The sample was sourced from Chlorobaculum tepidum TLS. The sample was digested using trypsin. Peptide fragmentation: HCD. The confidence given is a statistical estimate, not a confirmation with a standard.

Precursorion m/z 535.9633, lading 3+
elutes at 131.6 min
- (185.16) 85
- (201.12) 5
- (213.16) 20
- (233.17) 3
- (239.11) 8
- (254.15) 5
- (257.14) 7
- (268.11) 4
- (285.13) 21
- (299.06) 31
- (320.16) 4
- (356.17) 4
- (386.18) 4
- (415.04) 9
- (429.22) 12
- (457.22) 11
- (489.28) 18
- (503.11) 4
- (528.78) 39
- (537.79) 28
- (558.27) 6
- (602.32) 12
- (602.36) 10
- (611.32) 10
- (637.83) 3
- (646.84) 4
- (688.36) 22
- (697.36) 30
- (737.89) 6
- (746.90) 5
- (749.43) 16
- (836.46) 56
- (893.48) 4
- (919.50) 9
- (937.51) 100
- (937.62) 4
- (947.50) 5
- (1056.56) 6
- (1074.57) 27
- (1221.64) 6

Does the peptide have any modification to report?
The answer is no.

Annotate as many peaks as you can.
489.28: y4, 602.36: y5, 749.43: y6, 836.46: y7, 937.51: y8, 1074.57: y9, 537.79: y9^2, 1221.64: y10, 611.32: y10^2, 646.84: y11^2, 697.36: y12^2, 746.90: y13^2, 213.16: b2, 429.22: b8^2, 919.50: y8-H2O, 1056.56: y9-H2O, 528.78: y9-H2O^2, 602.32: y10-H2O^2, 637.83: y11-H2O^2, 688.36: y12-H2O^2, 737.89: y13-H2O^2, 185.16: a2, 201.12: internal-VT, 239.11: internal-HT, 257.14: internal-FH-CO, 285.13: internal-FH, 320.16: internal-TAF, 356.17: internal-AFH, 386.18: internal-FHT, 457.22: internal-TAFH

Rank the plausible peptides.
LVTAFHTSFLNTVR
Reliability: 99%
Alternatives: none close

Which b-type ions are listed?
b2 and b8.

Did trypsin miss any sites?
No missed sites.

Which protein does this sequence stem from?
Heterodisulfide reductase, subunit C/succinate dehydrogenase, subunit C (CT1245, Q8KD12), residues 110 to 123.